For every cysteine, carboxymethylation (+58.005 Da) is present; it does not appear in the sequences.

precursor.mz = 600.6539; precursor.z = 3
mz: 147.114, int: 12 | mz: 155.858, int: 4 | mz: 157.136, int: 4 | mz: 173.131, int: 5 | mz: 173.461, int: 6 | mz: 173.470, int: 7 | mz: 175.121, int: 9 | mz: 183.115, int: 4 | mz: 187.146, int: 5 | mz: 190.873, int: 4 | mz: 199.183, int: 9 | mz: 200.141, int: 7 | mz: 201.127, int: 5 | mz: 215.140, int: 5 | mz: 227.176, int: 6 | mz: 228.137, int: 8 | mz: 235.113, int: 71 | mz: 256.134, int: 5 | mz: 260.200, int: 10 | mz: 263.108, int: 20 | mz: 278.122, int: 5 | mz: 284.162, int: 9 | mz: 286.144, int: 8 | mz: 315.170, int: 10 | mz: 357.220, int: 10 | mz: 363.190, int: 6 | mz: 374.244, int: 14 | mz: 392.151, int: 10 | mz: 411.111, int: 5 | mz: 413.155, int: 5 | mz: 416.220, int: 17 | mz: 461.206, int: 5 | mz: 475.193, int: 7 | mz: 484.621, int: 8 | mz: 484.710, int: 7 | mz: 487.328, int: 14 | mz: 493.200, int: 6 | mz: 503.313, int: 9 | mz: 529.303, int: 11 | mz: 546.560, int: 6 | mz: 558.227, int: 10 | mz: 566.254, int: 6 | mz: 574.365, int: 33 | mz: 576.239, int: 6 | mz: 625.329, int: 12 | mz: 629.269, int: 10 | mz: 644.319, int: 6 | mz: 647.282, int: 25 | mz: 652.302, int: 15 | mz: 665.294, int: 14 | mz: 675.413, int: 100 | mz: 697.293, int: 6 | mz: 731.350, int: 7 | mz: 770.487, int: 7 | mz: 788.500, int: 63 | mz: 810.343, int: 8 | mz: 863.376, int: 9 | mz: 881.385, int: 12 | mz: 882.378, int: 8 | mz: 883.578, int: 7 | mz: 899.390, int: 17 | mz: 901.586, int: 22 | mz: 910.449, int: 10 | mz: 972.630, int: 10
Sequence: M[Dioxidation]VETTAYALLTSLNLK
Estimated confidence: very likely, 90%
Runners-up: none
Mods: dioxidation on M1
Chemical formula: C79H134N18O27S
Error: +0.7 ppm
Bond coverage: 13 of 15
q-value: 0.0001
Observed mass: 1798.940 Da
Order taken from the database: M1-V2, T5-A6
Annotated peaks: 147.114 y1, 173.131 internal SL-CO, 183.115 internal SL-H2O, 187.146 internal LT-CO, 199.183 internal LL-CO, 200.141 internal LN-CO, 201.127 internal SL, 215.140 internal LT, 227.176 internal LL, 228.137 internal LN, 235.113 a2, 260.200 y2, 263.108 b2, 315.170 internal SLN, 357.220 y3-NH3, 374.244 y3, 392.151 b3, 416.220 internal TSLN, 475.193 b4-H2O, 487.328 y4, 493.200 b4, 574.365 y5, 576.239 b5-H2O, 647.282 b6-H2O, 665.294 b6, 675.413 y6, 770.487 y7-H2O, 788.500 y7, 810.343 b7-H2O, 881.385 b8-H2O, 883.578 y8-H2O, 899.390 b8, 901.586 y8, 972.630 y9

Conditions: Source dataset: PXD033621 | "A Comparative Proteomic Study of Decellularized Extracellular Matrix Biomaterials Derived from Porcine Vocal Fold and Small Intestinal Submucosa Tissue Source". Species sampled: Sus scrofa. Conditions of this sample: material: small intestinal submucosa; treatment: decellularized (commercial). Protease for the digest: trypsin. Data acquired on Orbitrap Fusion.